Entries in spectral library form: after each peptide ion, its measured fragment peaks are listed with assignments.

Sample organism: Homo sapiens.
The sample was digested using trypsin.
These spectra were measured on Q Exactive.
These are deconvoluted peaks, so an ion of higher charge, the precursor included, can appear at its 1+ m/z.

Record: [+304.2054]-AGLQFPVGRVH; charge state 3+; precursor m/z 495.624
101.072 | 13 "Imm-Q"
103.055 | 2
110.072 | 12 "Imm-H"
129.066 | 2
136.076 | 3
141.103 | 2
143.100 | 3
143.118 | 2 "GL-CO internal"
145.110 | 3
147.108 | 4
153.110 | 4
156.077 | 8 "y1"
163.111 | 2
165.118 | 4
169.134 | 7 "PV-CO internal"
171.113 | 2 "GL internal"
175.119 | 2
197.129 | 2 "PV internal"
201.183 | 7
203.184 | 2
217.137 | 2
219.194 | 5
221.194 | 2
231.113 | 2
255.145 | 2 "y2"
305.211 | 5 "tag ion"
331.210 | 3
361.231 | 2
376.249 | 15 "b1"
385.171 | 5
393.224 | 4
410.251 | 9 "PVGR internal"
428.264 | 2
430.279 | 3
432.266 | 3
433.271 | 57 "b2"
451.244 | 2 "y4-NH3"
451.317 | 5
460.301 | 3
468.269 | 19 "y4"
481.326 | 2
492.293 | 2
509.319 | 4 "PVGRV internal"
518.362 | 13 "a3"
527.331 | 20
545.355 | 2
546.356 | 41 "b3"
563.384 | 7
567.337 | 22 "y5"
646.419 | 5 "a4"
647.357 | 6 "y6-NH3"
664.389 | 100 "y6"
673.398 | 3
674.412 | 46 "b4"
753.496 | 2
793.482 | 3 "a5"
811.458 | 17 "y7"
821.483 | 5 "b5"
922.489 | 2 "y8-NH3"
939.513 | 2 "y8"
1230.727 | 2 "b9"
1252.748 | 2
1323.784 | 5
1487.900 | 7
Match confidence: 0.99

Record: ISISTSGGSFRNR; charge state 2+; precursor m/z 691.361
110.072 | 2
112.088 | 2 "Imm-R-NH3"
141.093 | 2
141.103 | 2
143.100 | 3
145.101 | 3
145.110 | 2
147.109 | 3
161.111 | 2
163.100 | 2
163.112 | 3
165.118 | 2
166.102 | 2
173.129 | 6 "a2"
175.120 | 6 "y1"
178.109 | 2
181.113 | 3
201.124 | 7 "b2"
201.184 | 7
203.184 | 2
219.195 | 6
221.195 | 2
230.114 | 4
240.171 | 4
289.162 | 2 "y2"
296.198 | 3 "b3-H2O"
305.212 | 4
320.224 | 3
322.240 | 3
337.251 | 5
338.233 | 2
349.250 | 3
451.319 | 2
516.253 | 4
682.359 | 6 "precursor-H2O^2"
693.350 | 2
719.359 | 2 "y6-NH3"
745.388 | 2
776.381 | 4 "y7-NH3"
863.415 | 4 "y8-NH3"
864.404 | 4
880.442 | 4 "y8"
912.417 | 2
964.461 | 5 "y9-NH3"
977.488 | 2
981.490 | 3 "y9"
1008.486 | 3
1026.497 | 2
1051.496 | 10 "y10-NH3"
1068.521 | 8 "y10"
1090.561 | 2
1164.579 | 3 "y11-NH3"
1181.603 | 7 "y11"
1207.602 | 2 "b12"
1225.630 | 2
1251.612 | 3 "y12-NH3"
1268.636 | 9 "y12"
1317.696 | 2
1337.697 | 3
1345.697 | 2
1351.704 | 3
1364.707 | 13
1381.720 | 100 "precursor"
1477.801 | 2
Match confidence: 0.99